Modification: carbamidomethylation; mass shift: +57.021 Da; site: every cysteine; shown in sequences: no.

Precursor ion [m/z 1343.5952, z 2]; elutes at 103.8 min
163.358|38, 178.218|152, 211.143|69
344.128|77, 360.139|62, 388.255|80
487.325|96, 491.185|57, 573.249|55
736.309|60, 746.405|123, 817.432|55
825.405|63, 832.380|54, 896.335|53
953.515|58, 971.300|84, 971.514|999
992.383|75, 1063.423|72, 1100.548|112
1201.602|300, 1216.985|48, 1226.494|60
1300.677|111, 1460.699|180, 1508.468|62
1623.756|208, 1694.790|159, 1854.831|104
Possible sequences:
1. MTEEPLMCAYCVTEPGAGSDVAGIK (prob. 99%)
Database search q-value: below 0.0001; Protein's organism: Homo sapiens; Neutral mass: 2685.176 Da; Stretches of unproven order: M1-E4, P5-M7, P15-G16, G18-D20, A22-K25
Peak labels:
* 388.255 = y4
* 487.325 = y5
* 746.405 = y8
* 817.432 = y9
* 971.514 = y11
* 1100.548 = y12
* 1201.602 = y13
* 1300.677 = y14
* 1460.699 = y15
* 1623.756 = y16
* 1694.790 = y17
* 1854.831 = y18
* 491.185 = b4
* 992.383 = b8
* 1063.423 = b9
* 1226.494 = b10
* 953.515 = y11-H2O
* 344.128 = b3-H2O
* 211.143 = internal PL
* 360.139 = internal TEE
* 573.249 = internal PLMCA
* 736.309 = internal PLMCAY

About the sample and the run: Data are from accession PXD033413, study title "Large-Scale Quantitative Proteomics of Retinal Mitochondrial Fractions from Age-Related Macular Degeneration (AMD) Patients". Sample organism: Homo sapiens. Conditions of this sample: material: retinal pigment epithelium, organelle-enriched fraction; clinical group: no AMD (Minnesota Grading System stage 1). The enzyme used for digestion was trypsin. MS used: Orbitrap Fusion Lumos.